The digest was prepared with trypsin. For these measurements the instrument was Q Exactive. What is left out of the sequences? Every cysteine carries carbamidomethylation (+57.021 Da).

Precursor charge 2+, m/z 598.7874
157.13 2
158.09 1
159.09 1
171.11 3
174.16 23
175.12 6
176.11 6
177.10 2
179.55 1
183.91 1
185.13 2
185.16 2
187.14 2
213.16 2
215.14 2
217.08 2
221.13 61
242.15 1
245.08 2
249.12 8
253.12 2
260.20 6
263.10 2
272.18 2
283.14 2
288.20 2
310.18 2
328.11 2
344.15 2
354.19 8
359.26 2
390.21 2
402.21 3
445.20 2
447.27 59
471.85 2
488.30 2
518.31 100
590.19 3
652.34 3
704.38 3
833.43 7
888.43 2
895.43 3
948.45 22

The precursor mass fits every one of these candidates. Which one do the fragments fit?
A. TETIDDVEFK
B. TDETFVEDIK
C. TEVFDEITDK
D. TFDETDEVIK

The peptide is TFDETDEVIK (D). Series b and y, matched ions: 0 for A, 2 for B, 0 for C and 7 for D.

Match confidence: very high, 99%
Assignments: a2 (221.13), b2 (249.12), y2 (260.20), int DEV (344.15), y3 (359.26), y4 (488.30), y6 (704.38), y7 (833.43), y8 (948.45)